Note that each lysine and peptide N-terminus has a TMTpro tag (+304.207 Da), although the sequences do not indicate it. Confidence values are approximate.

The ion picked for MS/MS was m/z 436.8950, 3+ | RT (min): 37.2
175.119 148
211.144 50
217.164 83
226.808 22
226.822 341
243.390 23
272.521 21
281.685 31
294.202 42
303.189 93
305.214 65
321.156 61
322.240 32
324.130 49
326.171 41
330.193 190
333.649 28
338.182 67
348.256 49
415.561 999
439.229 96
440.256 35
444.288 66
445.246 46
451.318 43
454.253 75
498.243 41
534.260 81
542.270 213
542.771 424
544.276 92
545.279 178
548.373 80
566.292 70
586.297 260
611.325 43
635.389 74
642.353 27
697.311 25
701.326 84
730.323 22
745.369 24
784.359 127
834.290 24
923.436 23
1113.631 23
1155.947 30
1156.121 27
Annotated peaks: 415.56 precursor-64^3+, 586.30 y4, 175.12 y1, 784.36 y6-64, 439.23 y3, 701.33 y5, 338.18 y2, 305.21 cleaved tag, 321.16 y2-17
Leading candidate: RM[Oxidation]DFTYR
Assignment confidence: 90%
Modified residues: oxidation on M2
Formula: C51[13C]7H90N14[15N]2O16S
Calculated mass: 1307.6617 Da
Error: +1.1 ppm
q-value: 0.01
Protein's organism: Bdellovibrio bacteriovorus
Stretches of unproven order: R1-M2

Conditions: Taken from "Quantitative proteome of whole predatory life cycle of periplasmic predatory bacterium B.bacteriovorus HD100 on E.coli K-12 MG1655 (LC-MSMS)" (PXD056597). The sample was taken from Bdellovibrio bacteriovorus HD100. Digest: trypsin. The data come from Orbitrap Fusion Lumos.